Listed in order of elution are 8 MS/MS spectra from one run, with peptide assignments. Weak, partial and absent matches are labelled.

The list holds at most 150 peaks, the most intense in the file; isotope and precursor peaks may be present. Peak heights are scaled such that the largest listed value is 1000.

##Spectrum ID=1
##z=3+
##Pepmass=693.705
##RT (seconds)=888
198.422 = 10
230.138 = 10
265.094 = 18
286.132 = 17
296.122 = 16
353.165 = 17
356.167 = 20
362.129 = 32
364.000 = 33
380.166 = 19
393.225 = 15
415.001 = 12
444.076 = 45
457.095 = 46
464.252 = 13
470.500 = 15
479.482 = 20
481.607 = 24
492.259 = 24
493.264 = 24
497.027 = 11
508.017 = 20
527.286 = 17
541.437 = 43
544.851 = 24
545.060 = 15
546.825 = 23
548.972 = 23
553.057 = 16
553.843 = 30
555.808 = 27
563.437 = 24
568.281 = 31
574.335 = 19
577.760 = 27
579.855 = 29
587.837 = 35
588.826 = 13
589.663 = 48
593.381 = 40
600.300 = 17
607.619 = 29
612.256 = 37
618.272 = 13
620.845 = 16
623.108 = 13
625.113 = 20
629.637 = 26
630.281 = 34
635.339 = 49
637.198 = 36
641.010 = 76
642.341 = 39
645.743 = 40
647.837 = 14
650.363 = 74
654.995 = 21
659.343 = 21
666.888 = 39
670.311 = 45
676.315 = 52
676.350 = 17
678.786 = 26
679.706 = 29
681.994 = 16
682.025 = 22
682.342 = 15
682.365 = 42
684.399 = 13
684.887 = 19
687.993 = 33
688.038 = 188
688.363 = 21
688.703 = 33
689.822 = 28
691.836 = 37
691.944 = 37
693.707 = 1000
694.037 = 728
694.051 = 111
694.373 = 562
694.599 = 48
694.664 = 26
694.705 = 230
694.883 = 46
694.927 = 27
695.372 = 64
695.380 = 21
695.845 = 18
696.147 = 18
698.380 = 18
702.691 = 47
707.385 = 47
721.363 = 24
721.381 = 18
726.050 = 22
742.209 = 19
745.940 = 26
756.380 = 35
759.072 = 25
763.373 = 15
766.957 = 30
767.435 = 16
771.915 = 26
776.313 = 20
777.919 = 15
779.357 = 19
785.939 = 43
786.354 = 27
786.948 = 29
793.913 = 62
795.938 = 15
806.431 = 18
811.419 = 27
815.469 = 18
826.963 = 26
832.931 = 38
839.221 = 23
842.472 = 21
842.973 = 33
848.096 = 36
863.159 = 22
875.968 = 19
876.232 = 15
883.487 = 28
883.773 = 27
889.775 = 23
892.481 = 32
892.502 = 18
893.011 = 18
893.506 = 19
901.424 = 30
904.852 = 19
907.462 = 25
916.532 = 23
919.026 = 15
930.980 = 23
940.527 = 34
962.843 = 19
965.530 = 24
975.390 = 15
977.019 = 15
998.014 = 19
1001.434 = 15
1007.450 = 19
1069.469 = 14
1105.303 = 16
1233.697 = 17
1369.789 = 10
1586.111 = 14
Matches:
* ASHTLKLANRLYGEKTYN, probability 90%
Modifications: none
Elemental formula: C92H147N27O28
Stretches of unproven order: A1-H3, T4-K6, L7-R10, L11-Y12, G13-E14, K15-T16, Y17-N18
Fragment ions:
m/z 296.122: y2
m/z 356.167: y6++
m/z 721.381: y12++
m/z 892.481: y15++
m/z 546.825: b10++
m/z 684.887: b12++
m/z 777.919: b14++
m/z 892.502: b16++
m/z 492.259: b5-H2O
m/z 883.487: b16-H2O++
m/z 965.530: b17-NH3++
m/z 688.038: precursor-NH3+++
m/z 693.707: precursor+++
m/z 694.037: precursor+++ 13C
m/z 694.373: precursor+++ 13C2
m/z 694.705: precursor+++ 13C3
m/z 893.011: b16++ 13C
m/z 893.506: b16++ 13C2

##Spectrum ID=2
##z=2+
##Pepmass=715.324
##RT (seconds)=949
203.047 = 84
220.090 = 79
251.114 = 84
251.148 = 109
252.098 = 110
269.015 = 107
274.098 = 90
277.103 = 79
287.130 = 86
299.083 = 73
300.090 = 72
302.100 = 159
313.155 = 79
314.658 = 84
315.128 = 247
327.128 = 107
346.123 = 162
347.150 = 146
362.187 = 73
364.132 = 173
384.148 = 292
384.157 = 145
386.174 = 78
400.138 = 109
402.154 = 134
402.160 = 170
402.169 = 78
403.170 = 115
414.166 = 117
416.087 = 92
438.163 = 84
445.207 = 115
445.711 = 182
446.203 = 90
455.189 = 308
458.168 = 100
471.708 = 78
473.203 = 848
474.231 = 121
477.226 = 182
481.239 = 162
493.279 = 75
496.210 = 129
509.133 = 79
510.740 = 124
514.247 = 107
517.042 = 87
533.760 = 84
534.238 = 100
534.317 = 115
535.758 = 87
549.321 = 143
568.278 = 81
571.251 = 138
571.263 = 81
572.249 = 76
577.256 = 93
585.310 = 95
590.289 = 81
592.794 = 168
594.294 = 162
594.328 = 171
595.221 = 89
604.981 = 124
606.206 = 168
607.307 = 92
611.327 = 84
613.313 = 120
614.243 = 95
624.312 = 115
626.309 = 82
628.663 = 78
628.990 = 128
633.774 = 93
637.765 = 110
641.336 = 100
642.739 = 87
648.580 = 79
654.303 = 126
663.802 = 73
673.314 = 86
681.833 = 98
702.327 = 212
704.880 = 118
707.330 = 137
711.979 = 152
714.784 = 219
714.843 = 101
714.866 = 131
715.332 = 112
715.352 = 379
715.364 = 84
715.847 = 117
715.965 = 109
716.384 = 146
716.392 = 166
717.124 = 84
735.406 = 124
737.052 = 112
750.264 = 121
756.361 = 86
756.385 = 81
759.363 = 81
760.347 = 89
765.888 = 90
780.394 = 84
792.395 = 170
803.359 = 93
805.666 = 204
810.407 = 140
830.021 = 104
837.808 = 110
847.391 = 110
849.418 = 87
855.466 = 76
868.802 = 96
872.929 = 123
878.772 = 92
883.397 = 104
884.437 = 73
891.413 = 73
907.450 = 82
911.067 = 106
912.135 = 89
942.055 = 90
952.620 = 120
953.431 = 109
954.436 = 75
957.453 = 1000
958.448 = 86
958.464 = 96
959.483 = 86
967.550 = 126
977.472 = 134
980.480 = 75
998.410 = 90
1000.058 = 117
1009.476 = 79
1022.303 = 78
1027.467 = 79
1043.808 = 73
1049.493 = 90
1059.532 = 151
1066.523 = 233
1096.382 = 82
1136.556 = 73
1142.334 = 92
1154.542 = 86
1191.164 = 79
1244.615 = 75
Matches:
* SAQDAPTGPQLSEE, probability 90%
Modifications: none
Elemental formula: C58H92N16O26
Stretches of unproven order: S1-Q3, P6-T7, P9-Q10
Fragment ions:
m/z 277.103: y2
m/z 364.132: y3
m/z 477.226: y4
m/z 702.327: y6
m/z 759.363: y7
m/z 957.453: y9
m/z 287.130: b3
m/z 402.160: b4
m/z 473.203: b5
m/z 953.431: b10
m/z 1066.523: b11
m/z 346.123: y3-H2O
m/z 384.148: b4-H2O
m/z 455.189: b5-H2O
m/z 1049.493: b11-NH3
m/z 315.128: AQD internal
m/z 481.239: PTGPQ internal
m/z 594.328: PTGPQL internal
m/z 954.436: b10 13C
m/z 958.448: y9 13C
m/z 958.464: y9 13C

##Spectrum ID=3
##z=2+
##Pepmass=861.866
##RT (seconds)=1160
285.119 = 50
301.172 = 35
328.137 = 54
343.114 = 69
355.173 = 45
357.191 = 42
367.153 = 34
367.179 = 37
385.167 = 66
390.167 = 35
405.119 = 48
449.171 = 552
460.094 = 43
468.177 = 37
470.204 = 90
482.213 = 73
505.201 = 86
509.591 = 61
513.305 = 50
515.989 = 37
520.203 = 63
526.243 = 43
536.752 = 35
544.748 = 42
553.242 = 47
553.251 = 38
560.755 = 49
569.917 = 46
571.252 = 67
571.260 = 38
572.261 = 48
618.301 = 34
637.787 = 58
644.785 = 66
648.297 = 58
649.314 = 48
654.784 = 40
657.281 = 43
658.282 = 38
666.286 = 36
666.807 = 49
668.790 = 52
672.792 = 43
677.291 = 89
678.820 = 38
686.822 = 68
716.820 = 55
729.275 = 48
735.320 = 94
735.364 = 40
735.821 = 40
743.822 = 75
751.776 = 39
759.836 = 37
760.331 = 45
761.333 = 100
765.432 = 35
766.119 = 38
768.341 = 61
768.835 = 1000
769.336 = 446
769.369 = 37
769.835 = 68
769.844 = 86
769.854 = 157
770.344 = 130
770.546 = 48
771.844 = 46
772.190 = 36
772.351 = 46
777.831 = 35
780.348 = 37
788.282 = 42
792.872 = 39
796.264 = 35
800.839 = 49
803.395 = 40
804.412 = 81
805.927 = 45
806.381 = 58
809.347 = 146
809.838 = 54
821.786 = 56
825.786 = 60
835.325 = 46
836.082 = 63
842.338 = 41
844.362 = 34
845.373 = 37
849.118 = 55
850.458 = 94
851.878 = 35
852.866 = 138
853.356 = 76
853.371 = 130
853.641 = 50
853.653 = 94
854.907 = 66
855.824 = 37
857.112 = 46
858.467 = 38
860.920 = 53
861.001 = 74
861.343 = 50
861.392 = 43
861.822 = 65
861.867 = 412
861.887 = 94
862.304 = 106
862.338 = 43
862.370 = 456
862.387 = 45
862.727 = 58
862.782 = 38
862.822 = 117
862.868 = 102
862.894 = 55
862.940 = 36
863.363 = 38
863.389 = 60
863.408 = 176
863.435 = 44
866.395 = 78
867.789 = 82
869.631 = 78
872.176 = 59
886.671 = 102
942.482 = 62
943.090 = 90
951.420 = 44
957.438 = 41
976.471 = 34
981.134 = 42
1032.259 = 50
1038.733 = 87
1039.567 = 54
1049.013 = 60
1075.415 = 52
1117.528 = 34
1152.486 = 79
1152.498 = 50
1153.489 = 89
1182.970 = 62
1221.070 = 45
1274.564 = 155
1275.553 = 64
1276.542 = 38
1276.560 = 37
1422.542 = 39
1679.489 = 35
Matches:
* DAPWTSNSSEKAPDMS, probability 99%
Modifications: none
Elemental formula: C71H107N19O29S
Stretches of unproven order: D1-A2, P3-W4, S6-E10, P13-D14
Fragment ions:
m/z 449.171: y4
m/z 520.203: y5
m/z 648.297: y6
m/z 1152.486: y11
m/z 768.835: y14++
m/z 470.204: b4
m/z 571.252: b5
m/z 1274.564: b12
m/z 637.787: b12++
m/z 743.822: b14++
m/z 809.347: b15++
m/z 759.836: y14-H2O++
m/z 553.242: b5-H2O
m/z 842.338: b8-NH3
m/z 735.320: b14-NH3++
m/z 800.839: b15-NH3++
m/z 852.866: precursor-H2O++
m/z 853.356: precursor-NH3++
m/z 861.867: precursor++
m/z 735.821: b14-NH3++ 13C
m/z 769.336: y14++ 13C
m/z 769.835: y14++ 13C2
m/z 769.844: y14++ 13C2
m/z 770.344: y14++ 13C3
m/z 853.371: precursor-H2O++ 13C
m/z 1153.489: y11 13C

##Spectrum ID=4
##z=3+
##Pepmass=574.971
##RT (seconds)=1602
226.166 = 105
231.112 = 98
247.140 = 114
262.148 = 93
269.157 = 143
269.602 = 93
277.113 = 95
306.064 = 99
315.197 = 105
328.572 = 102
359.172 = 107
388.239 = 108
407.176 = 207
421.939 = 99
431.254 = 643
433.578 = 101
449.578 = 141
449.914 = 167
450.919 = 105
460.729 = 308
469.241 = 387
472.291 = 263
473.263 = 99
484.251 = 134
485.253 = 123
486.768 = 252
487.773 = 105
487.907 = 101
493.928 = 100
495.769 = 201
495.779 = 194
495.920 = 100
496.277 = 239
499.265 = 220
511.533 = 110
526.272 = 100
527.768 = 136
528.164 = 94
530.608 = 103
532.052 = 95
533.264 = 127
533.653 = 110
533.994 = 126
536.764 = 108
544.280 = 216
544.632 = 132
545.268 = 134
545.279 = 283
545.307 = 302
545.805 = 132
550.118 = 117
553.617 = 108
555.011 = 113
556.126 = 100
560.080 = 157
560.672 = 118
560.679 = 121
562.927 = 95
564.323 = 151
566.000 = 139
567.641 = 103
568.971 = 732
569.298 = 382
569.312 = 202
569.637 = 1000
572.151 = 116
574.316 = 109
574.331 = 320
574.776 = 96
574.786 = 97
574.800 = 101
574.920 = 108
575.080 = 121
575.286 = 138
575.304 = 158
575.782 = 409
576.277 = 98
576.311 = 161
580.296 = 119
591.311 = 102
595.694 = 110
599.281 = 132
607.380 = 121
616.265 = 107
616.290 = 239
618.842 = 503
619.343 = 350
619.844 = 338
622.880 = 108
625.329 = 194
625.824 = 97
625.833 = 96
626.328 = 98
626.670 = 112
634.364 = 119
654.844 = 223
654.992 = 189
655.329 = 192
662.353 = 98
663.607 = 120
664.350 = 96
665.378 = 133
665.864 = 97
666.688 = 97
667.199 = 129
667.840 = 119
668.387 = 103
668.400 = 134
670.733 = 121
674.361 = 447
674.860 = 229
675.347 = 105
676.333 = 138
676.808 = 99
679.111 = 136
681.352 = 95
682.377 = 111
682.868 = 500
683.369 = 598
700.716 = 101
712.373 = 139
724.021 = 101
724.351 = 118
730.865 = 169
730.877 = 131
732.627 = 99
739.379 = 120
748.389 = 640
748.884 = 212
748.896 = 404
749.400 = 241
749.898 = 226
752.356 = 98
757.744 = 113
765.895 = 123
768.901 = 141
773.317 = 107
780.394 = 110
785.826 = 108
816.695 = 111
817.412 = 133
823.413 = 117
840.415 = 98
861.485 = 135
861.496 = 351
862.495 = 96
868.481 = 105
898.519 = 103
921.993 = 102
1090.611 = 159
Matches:
* QVMQFVEPSRQFVK, probability 99%
Modifications: none
Elemental formula: C78H123N21O21S
Stretches of unproven order: Q1-V2, P8-F12, V13-K14
Fragment ions:
m/z 861.496: y7
m/z 431.254: y7++
m/z 495.769: y8++
m/z 545.307: y9++
m/z 618.842: y10++
m/z 682.868: y11++
m/z 748.389: y12++
m/z 499.265: y12+++
m/z 359.172: b3
m/z 739.379: b12++
m/z 486.768: y8-H2O++
m/z 674.361: y11-NH3++
m/z 616.290: b5-H2O
m/z 730.865: b12-NH3++
m/z 780.394: b13-NH3++
m/z 568.971: precursor-H2O+++
m/z 569.298: precursor-NH3+++
m/z 407.176: MQF internal
m/z 545.805: y9++ 13C
m/z 619.343: y10++ 13C
m/z 619.844: y10++ 13C2
m/z 674.860: y11-NH3++ 13C
m/z 683.369: y11++ 13C
m/z 748.884: y12++ 13C
m/z 748.896: y12++ 13C
m/z 749.400: y12++ 13C2
m/z 749.898: y12++ 13C3
m/z 862.495: y7 13C

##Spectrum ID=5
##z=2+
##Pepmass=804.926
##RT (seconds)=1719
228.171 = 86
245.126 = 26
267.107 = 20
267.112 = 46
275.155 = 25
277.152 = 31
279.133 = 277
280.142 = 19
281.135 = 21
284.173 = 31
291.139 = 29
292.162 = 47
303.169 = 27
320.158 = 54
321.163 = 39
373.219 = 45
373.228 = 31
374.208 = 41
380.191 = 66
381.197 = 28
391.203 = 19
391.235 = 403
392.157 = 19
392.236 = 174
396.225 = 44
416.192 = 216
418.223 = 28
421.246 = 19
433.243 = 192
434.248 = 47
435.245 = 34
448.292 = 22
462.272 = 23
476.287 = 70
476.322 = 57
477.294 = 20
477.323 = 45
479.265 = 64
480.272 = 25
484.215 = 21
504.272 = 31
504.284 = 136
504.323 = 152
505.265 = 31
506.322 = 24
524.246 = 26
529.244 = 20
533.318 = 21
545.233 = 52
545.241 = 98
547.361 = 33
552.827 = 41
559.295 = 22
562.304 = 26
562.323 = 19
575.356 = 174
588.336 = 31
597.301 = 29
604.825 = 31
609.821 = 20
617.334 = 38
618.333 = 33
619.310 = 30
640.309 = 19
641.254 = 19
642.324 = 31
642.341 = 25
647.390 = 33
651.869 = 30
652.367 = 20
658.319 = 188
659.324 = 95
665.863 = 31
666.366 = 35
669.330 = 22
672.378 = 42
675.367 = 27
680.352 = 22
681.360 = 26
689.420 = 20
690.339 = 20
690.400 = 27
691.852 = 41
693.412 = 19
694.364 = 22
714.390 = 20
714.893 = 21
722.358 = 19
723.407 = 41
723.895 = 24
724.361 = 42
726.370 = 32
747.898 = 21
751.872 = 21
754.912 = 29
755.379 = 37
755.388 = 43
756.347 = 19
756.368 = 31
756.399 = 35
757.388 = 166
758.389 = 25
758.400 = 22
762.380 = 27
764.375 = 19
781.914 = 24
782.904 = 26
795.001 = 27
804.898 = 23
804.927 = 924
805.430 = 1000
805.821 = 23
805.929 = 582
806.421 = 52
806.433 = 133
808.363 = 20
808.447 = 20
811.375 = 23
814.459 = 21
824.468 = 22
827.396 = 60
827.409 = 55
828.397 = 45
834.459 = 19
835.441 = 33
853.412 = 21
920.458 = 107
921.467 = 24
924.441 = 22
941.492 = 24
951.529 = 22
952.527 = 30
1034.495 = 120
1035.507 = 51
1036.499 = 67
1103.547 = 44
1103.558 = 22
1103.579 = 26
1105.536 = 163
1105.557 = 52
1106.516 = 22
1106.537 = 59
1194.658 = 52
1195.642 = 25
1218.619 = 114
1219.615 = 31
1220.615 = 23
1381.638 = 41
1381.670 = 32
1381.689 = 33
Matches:
* VKYIANYVLEHPY, probability 99%
Modifications: none
Elemental formula: C78H113N17O20
Stretches of unproven order: none
Fragment ions:
m/z 279.133: y2
m/z 416.192: y3
m/z 545.233: y4
m/z 658.319: y5
m/z 757.388: y6
m/z 920.458: y7
m/z 1034.495: y8
m/z 1105.536: y9
m/z 1218.619: y10
m/z 609.821: y10++
m/z 1381.670: y11
m/z 755.388: y12++
m/z 228.171: b2
m/z 391.235: b3
m/z 504.323: b4
m/z 575.356: b5
m/z 951.529: b8
m/z 665.863: b11++
m/z 714.390: b12++
m/z 640.309: y5-H2O
m/z 373.219: b3-H2O
m/z 374.208: b3-NH3
m/z 672.378: b6-NH3
m/z 834.459: b7-H2O
m/z 835.441: b7-NH3
m/z 418.223: b7-NH3++
m/z 588.336: b10-H2O++
m/z 476.322: a4
m/z 547.361: a5
m/z 804.927: precursor++
m/z 267.107: EH internal
m/z 380.191: LEH internal
m/z 476.287: KYIA internal
m/z 479.265: VLEH internal
m/z 505.265: YVLE internal
m/z 381.197: LEH internal 13C
m/z 392.236: b3 13C
m/z 477.294: KYIA internal 13C
m/z 480.272: VLEH internal 13C
m/z 659.324: y5 13C
m/z 666.366: b11++ 13C
m/z 714.893: b12++ 13C
m/z 758.389: y6 13C
m/z 805.430: precursor++ 13C
m/z 805.929: precursor++ 13C2
m/z 806.433: precursor++ 13C3
m/z 921.467: y7 13C
m/z 1035.507: y8 13C
m/z 1106.537: y9 13C
m/z 1219.615: y10 13C
m/z 1220.615: y10 13C2

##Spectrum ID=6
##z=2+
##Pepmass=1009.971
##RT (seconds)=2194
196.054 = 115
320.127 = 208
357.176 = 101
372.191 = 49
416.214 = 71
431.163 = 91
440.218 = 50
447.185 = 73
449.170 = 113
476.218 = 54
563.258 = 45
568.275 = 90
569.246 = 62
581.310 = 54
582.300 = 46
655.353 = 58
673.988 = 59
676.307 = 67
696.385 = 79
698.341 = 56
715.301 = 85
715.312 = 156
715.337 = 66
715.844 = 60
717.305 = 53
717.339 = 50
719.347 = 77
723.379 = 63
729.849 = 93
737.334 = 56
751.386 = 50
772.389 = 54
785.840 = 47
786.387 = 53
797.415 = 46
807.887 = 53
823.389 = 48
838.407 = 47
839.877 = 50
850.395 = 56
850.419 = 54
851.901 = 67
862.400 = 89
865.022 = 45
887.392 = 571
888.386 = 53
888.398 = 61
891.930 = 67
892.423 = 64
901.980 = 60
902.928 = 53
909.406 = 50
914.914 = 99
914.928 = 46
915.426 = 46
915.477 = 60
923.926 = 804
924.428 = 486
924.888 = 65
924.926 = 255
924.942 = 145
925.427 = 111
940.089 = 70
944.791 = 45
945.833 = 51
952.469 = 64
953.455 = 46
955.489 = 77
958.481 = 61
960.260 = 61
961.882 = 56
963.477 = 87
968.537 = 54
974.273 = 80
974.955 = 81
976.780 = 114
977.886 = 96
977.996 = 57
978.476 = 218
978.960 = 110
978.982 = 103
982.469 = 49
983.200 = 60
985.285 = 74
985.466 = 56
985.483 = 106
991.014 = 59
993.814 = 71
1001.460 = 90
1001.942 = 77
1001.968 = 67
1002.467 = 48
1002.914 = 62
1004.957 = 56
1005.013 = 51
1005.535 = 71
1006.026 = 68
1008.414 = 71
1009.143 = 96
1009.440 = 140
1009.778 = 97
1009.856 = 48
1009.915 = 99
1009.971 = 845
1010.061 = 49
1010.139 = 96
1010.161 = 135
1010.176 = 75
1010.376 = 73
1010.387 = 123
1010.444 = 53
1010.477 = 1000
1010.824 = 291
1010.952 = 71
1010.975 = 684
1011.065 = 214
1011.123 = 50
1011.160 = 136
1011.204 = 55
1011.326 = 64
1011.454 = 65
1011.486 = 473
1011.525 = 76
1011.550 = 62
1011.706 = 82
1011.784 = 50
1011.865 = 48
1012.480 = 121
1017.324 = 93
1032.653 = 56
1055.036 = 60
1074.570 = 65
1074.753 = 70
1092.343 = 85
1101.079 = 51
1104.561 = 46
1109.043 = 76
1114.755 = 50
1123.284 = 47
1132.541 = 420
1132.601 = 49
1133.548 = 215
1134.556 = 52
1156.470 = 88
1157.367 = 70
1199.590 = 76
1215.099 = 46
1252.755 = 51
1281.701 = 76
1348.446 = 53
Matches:
* SQTVGHLDFFPNGGIEM[Oxidation]PG, probability 99%
Modifications: oxidation on M17
Elemental formula: C89H131N23O29S
Stretches of unproven order: S1-T3, G5-L7, P11-I15, P18-G19
Fragment ions:
m/z 320.127: y3
m/z 449.170: y4
m/z 887.392: y9
m/z 851.901: y16++
m/z 416.214: b4
m/z 723.379: b7
m/z 838.407: b8
m/z 985.466: b9
m/z 1132.541: b10
m/z 923.926: b17++
m/z 431.163: y4-H2O
m/z 914.914: b17-H2O++
m/z 1001.460: precursor-NH3++
m/z 1009.971: precursor++
m/z 357.176: GGIE internal
m/z 568.275: PNGGIE internal
m/z 888.398: y9 13C
m/z 924.428: b17++ 13C
m/z 924.926: b17++ 13C2
m/z 925.427: b17++ 13C3
m/z 1001.968: precursor-NH3++ 13C
m/z 1002.467: precursor-NH3++ 13C2
m/z 1133.548: b10 13C
m/z 1134.556: b10 13C2

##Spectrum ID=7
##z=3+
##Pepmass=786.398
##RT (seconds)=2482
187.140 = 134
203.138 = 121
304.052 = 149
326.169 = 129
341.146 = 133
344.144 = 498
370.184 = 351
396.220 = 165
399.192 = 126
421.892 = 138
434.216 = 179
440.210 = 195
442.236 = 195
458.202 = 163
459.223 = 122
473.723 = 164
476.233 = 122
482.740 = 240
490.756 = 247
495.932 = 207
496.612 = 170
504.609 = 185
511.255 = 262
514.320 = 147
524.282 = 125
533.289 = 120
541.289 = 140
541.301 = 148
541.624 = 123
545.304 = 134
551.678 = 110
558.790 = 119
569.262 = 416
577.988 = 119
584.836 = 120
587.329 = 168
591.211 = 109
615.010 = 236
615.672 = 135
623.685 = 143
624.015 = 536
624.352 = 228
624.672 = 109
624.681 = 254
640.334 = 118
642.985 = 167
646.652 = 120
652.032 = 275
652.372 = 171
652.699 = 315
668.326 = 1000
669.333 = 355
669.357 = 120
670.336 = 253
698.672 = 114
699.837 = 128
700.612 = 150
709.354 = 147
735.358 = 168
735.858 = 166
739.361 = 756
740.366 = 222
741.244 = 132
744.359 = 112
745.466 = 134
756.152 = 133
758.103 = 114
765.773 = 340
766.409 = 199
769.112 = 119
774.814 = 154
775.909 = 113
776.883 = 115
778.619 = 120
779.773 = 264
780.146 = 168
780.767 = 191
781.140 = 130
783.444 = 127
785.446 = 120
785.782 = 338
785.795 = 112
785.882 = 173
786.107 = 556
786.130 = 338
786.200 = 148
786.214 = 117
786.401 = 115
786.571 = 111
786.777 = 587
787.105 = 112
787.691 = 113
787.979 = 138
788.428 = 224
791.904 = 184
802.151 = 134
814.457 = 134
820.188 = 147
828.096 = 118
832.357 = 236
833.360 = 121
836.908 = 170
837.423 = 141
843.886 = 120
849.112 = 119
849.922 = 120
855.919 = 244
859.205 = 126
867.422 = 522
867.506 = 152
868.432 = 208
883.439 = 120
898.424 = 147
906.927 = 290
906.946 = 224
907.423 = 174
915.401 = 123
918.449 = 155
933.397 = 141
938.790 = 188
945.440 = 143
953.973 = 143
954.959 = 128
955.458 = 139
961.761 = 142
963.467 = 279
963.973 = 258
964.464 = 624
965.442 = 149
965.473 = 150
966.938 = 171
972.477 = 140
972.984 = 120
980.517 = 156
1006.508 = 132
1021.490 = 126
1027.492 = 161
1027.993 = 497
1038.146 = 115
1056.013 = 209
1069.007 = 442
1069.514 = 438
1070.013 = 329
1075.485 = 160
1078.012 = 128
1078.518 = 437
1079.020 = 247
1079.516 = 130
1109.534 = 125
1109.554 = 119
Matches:
* YVFLTDPQGGAEIVRGKDSTGF, probability 60%
Fragment ions:
m/z 867.422: y8
m/z 434.216: y8++
m/z 640.334: y12++
m/z 739.361: b6
m/z 964.464: b8
m/z 1021.490: b9
m/z 1078.518: b10
m/z 740.366: b6 13C
m/z 868.432: y8 13C
m/z 965.473: b8 13C
m/z 1079.516: b10 13C

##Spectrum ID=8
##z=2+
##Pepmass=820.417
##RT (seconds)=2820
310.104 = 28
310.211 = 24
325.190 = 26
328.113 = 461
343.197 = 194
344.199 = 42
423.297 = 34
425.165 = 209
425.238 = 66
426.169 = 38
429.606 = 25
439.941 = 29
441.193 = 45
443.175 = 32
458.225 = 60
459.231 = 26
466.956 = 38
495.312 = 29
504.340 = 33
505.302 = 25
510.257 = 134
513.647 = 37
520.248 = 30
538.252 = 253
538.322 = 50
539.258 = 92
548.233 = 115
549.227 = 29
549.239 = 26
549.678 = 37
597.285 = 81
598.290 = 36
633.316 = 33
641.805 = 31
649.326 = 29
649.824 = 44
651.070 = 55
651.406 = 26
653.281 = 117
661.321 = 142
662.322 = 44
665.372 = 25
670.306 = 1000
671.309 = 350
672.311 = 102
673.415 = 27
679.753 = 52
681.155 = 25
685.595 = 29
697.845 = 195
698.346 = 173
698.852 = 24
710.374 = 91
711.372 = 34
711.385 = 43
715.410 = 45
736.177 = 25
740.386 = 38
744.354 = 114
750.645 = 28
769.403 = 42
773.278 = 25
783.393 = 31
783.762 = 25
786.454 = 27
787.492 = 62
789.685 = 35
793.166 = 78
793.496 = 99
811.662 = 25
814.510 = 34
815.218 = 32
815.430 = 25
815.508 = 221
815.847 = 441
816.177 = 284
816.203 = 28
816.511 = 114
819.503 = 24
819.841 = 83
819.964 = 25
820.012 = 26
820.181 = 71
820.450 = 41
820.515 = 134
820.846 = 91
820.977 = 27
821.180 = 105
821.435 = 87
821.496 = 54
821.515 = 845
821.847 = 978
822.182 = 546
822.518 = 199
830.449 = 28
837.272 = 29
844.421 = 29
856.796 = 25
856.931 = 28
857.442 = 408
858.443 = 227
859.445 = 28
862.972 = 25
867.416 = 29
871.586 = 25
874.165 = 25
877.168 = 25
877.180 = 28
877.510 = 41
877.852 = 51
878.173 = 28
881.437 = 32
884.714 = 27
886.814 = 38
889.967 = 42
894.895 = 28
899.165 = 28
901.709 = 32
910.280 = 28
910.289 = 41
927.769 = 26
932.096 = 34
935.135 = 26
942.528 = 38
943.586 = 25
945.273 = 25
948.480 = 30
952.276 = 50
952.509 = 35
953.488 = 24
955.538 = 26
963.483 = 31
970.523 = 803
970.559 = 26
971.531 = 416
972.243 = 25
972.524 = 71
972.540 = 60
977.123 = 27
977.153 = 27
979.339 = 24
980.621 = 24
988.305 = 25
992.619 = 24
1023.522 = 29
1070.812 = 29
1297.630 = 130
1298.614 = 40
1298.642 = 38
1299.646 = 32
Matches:
* IPVIDGDFIPDDPIN, probability 99%
Modifications: none
Elemental formula: C75H114N16O25
Stretches of unproven order: I1-V3, G6-D7, P10-D11, P13-N15
Fragment ions:
m/z 343.197: y3
m/z 458.225: y4
m/z 670.306: y6
m/z 783.393: y7
m/z 310.211: b3
m/z 423.297: b4
m/z 538.322: b5
m/z 710.374: b7
m/z 857.442: b8
m/z 970.523: b9
m/z 1297.630: b12
m/z 325.190: y3-H2O
m/z 441.193: y4-NH3
m/z 653.281: y6-NH3
m/z 952.509: b9-H2O
m/z 942.528: a9
m/z 328.113: PDD internal
m/z 425.165: PDDP internal
m/z 425.238: PVID internal
m/z 538.252: PDDPI internal
m/z 597.285: PVIDGD internal
m/z 344.199: y3 13C
m/z 426.169: PDDP internal 13C
m/z 459.231: y4 13C
m/z 539.258: PDDPI internal 13C
m/z 598.290: PVIDGD internal 13C
m/z 671.309: y6 13C
m/z 672.311: y6 13C2
m/z 711.372: b7 13C
m/z 858.443: b8 13C
m/z 859.445: b8 13C2
m/z 971.531: b9 13C
m/z 972.540: b9 13C2
m/z 1298.642: b12 13C
m/z 1299.646: b12 13C2

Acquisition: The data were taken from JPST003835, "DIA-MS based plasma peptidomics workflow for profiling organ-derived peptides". organism=Mus musculus. Sample conditions: material: pancreas; extract: endogenous peptide extract. The peptides were measured without protease digestion. MS instrument: timsTOF HT.